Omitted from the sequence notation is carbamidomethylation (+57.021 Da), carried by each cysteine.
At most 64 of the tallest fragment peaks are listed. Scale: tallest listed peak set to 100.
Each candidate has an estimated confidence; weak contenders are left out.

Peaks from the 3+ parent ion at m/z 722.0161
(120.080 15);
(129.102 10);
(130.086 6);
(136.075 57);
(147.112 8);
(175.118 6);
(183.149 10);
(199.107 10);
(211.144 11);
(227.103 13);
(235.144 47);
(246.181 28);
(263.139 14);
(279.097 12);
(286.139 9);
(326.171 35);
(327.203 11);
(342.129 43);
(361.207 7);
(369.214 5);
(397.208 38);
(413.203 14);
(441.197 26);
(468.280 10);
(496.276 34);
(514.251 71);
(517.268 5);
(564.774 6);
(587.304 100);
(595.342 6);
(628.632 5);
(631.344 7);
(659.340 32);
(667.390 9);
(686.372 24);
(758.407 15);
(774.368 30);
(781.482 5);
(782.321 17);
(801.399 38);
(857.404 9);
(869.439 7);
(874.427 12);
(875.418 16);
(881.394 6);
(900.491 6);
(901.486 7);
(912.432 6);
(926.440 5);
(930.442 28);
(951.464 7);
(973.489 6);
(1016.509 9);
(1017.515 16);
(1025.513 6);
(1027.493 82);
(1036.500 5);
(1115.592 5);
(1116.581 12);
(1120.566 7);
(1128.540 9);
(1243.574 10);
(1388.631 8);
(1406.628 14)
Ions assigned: y1 +K = 147.112 | y2 +V = 246.181 | y3 +D = 361.207 | y5 +PE = 587.304 | y6 +V = 686.372 | y7 +D = 801.399 | y8 +E = 930.442 | y9 +P = 1027.493 | y9 2+ = 514.251 | y10 +T = 1128.540 | y10 2+ = 564.774 | y11 +D = 1243.574 | y12 +Y = 1406.628 | b2 +VY = 263.139 | b6 = 659.340 | b7 +V = 758.407 | b9 +YD = 1036.500 | y1-H2O = 129.102 | y1-NH3 = 130.086 | y8-H2O = 912.432 | y12-H2O = 1388.631 | a2 = 235.144 | a6 = 631.344 | PL-CO internal = 183.149 | TP internal = 199.107 | PL internal = 211.144 | PE internal = 227.103 | YD internal = 279.097 | DAV internal = 286.139 | PLD internal = 326.171 | PED internal = 342.129 | PLDA internal = 397.208 | PEDV internal = 441.197 | PLDAV internal = 496.276 | imm Y = 136.075
Top hit: VYPLDAVYDTPEDVPEDVK
How sure: 99%
Other candidates: -
Molecular formula: C98H146N20O35; Monoisotopic mass: 2163.0259 Da; Mass error: +0.2 ppm; Share of listed intensity explained: 76%; Backbone bonds with an ion: 13 of 18; Precursor neutral mass: 2163.026 Da; Residues the ladder does not order: V1-Y2, P3-A6, P15-E16

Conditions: Sample origin: Lathyrus oleraceus. Digestion protease: trypsin. Mass spectrometer: Orbitrap Eclipse.